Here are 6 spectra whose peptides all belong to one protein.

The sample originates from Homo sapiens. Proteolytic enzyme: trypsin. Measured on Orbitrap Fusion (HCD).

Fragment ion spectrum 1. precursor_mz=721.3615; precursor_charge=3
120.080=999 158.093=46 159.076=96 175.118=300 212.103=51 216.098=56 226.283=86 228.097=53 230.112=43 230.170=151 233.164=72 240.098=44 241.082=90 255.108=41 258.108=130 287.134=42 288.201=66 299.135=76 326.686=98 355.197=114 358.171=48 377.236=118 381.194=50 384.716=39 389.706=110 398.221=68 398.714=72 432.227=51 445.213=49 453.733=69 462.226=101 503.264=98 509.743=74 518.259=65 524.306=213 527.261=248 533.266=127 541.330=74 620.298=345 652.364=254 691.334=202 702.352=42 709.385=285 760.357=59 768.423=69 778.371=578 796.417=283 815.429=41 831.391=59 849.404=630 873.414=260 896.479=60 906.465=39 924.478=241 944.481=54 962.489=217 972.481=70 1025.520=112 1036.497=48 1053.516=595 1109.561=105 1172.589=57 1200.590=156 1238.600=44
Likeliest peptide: [TMT6plex]-FFQGSQEFLASASASAER
Conf.: 99%
Fragment ions:
120.080 imm. F
158.093 y1-17
159.076 internal AS
175.118 y1
212.103 internal ASA-18
216.098 internal SQ
230.112 internal ASA
230.170 cleaved tag
240.098 internal QE-18
258.108 internal QE
287.134 y2-17
358.171 y3-17
377.236 b1
462.226 y4
518.259 internal QEFL
524.306 b2
533.266 y5
620.298 y6
652.364 b3
691.334 y7
709.385 b4
760.357 y8-18
768.423 a5
778.371 y8
796.417 b5
831.391 y9-18
849.404 y9
896.479 a6
906.465 b6-18
924.478 b6
944.481 y10-18
962.489 y10
1025.520 a7
1036.497 b7-17
1053.516 b7
1109.561 y11
1172.589 a8
1200.590 b8
1238.600 y12

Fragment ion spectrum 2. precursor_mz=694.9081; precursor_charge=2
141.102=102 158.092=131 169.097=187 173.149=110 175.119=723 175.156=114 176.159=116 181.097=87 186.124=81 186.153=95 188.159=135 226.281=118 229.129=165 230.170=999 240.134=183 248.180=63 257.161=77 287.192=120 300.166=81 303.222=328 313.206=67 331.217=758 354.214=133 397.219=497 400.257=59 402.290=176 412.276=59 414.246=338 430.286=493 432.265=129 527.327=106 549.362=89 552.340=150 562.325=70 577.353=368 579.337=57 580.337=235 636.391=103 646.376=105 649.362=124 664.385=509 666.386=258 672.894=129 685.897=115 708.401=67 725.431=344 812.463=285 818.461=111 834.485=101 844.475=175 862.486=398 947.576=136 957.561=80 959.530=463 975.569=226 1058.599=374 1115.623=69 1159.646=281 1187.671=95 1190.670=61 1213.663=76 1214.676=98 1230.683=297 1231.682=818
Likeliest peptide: [TMT6plex]-TVFSPTLPAAR
Conf.: 99%
Fragment ions:
141.102 internal PA-28
158.092 y1-17
169.097 internal PA
175.119 y1
229.129 y2-17
230.170 cleaved tag
240.134 internal PAA
300.166 y3-17
303.222 a1
331.217 b1
354.214 y7-18^2+
397.219 y4-17
402.290 a2
412.276 b2-18
414.246 y4
430.286 b2
527.327 y5
549.362 a3
577.353 b3
636.391 a4
646.376 b4-18
664.385 b4
685.897 precursor-18^2+
708.401 y7-17
725.431 y7
812.463 y8
834.485 a6
844.475 b6-18
862.486 b6
947.576 a7
957.561 b7-18
959.530 y9
975.569 b7
1058.599 y10

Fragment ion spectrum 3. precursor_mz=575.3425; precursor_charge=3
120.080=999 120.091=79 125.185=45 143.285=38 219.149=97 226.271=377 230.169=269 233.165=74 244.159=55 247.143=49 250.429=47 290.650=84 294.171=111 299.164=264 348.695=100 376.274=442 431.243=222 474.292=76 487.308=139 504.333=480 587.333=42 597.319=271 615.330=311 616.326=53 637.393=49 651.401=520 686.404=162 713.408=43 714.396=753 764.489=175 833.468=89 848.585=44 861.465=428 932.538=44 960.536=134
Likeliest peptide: [TMT6plex]-SNPSVFVIFQK[TMT6plex]
Conf.: 99%
Fragment ions:
120.080 imm. F
219.149 internal VF-28
230.169 cleaved tag
244.159 y2-17^2+
247.143 internal VF
376.274 y1
431.243 b2
487.308 y2-17
504.333 y2
587.333 a4
597.319 b4-18
615.330 b4
651.401 y3
686.404 a5
714.396 b5
764.489 y4
833.468 a6
861.465 b6
932.538 a7
960.536 b7

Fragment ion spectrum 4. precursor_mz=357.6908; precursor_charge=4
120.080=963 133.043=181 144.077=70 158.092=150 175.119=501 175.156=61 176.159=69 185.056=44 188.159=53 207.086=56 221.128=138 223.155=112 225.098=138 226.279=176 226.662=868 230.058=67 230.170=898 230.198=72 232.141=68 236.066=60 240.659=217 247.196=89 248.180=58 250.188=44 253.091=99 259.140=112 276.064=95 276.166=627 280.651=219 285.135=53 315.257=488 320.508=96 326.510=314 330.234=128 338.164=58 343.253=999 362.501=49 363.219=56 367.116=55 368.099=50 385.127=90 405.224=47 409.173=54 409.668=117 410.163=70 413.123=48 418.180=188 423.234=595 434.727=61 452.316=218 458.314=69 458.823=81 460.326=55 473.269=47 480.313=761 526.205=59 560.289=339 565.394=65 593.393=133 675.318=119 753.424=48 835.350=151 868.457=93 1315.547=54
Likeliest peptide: [TMT6plex]-LHIC[Carbamidomethyl]DHFTR
Conf.: 99%
Fragment ions:
120.080 imm. F
133.043 imm. C(cam)
158.092 y1-17
175.119 y1
225.098 internal DH-28
230.170 cleaved tag
240.659 b2^2+
253.091 internal DH
259.140 y2-17
276.064 internal C[Carbamidomethyl]D
276.166 y2
280.651 y4^2+
285.135 internal HF
315.257 a1
338.164 y5^2+
343.253 b1
362.501 y8^3+
405.224 y3-18
409.173 y6-18^2+
409.668 y6-17^2+
413.123 internal C[Carbamidomethyl]DH
418.180 y6^2+
423.234 y3
434.727 b5^2+
452.316 a2
480.313 b2
526.205 internal HIC[Carbamidomethyl]D
560.289 y4
565.394 a3
593.393 b3
675.318 y5
753.424 b4
835.350 y6
868.457 b5

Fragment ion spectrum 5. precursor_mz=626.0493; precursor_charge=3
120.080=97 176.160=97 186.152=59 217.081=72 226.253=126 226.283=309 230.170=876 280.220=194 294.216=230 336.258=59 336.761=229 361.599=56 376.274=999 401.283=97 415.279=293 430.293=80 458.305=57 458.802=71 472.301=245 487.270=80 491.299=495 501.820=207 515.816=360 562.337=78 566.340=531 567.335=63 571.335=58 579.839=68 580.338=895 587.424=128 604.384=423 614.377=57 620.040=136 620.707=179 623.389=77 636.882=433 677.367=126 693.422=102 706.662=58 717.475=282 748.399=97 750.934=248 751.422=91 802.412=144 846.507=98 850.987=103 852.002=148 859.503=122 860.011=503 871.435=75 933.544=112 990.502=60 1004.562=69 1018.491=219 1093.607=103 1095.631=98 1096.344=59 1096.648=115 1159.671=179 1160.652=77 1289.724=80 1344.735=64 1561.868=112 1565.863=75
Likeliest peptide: [TMT6plex]-K[TMT6plex]IENSELLDK[TMT6plex]
Conf.: 99%
Fragment ions:
217.081 internal SE
230.170 cleaved tag
294.216 b1^2+
376.274 y1
415.279 b3^2+
472.301 b4^2+
491.299 y2
515.816 b5^2+
571.335 b6-18^2+
580.338 b6^2+
587.424 b1
604.384 y3
620.040 precursor-18^3+
636.882 b7^2+
693.422 b8^2+
717.475 y4
750.934 b9^2+
846.507 y5
933.544 y6
1159.671 b6

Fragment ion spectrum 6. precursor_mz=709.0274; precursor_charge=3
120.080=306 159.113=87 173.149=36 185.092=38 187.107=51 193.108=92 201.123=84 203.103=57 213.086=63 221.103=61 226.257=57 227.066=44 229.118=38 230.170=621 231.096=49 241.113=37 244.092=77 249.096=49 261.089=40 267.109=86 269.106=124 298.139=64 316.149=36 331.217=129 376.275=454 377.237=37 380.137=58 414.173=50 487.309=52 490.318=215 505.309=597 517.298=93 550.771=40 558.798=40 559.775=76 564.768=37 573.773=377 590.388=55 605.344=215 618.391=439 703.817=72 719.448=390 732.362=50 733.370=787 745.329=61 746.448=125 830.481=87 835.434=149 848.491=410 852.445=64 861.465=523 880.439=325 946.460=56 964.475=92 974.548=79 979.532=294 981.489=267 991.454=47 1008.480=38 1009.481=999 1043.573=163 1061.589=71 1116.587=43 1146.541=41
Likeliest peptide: [TMT6plex]-TWTDFEHMETIEK[TMT6plex]
Conf.: 99%
Fragment ions:
120.080 imm. F
203.103 internal ET-28
213.086 internal ET-18
230.170 cleaved tag
231.096 internal ET
241.113 internal HM-28
249.096 internal EH-18
261.089 internal ME
267.109 internal EH
269.106 internal HM
331.217 b1
376.275 y1
487.309 y2-18
517.298 b2
558.798 y7^2+
564.768 b7-18^2+
573.773 b7^2+
703.817 b9^2+
719.448 y4
733.370 b4
745.329 b10-18^2+
830.481 y5-18
848.491 y5
852.445 a5
880.439 b5
979.532 y6
981.489 a6
1009.481 b6
1116.587 y7
1146.541 b7

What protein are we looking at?
Zinc finger CCCH-type antiviral protein 1 (ZC3HAV1, Q7Z2W4).

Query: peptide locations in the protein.
LHICDHFTR (171-179), FFQGSQEFLASASASAER (253-270), TVFSPTLPAAR (375-385), TWTDFEHMETIEK (545-557), KIENSELLDK (761-770), SNPSVFVIFQK (872-882).

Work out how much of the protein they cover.
Together they cover 72 out of 902 residues (8%).